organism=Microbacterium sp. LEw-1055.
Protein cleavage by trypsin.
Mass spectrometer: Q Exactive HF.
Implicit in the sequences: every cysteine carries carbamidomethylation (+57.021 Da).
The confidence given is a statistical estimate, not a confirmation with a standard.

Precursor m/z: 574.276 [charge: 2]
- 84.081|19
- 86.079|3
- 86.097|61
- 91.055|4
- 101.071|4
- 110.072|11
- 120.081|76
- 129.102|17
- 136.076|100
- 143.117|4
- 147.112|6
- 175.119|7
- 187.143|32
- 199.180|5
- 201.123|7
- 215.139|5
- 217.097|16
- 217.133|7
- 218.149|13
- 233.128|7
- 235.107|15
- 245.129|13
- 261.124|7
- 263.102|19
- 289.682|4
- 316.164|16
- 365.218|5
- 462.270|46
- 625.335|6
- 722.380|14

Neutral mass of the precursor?
1146.537 Da = 2 × (m/z − 1.00728).

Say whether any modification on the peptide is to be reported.
No, none.

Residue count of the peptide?
9 residues long.

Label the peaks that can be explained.
K-NH3 immonium 84.081
F immonium 120.081
y1-H2O+ 129.102
Y immonium 136.076
y1+ 147.112
y2-NH3+ 201.123
internal PF-CO 217.133
y2+ 218.149
internal YP-CO 233.128
a2+ 235.107
internal PF 245.129
internal YP 261.124
b2+ 263.102
internal PFA 316.164
y3+ 365.218
y4+ 462.270
y5+ 625.335
y6+ 722.380

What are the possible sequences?
FDYPYPFAK (prob. 0.99)

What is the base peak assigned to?
m/z 136.076 is Y immonium: the immonium ion of tyrosine.

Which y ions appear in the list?
y1, y2, y3, y4, y5 and y6.

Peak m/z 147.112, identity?
The signal at m/z 147.112 is annotated y1+: the last residue (K), charge 1+.

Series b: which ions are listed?
b2.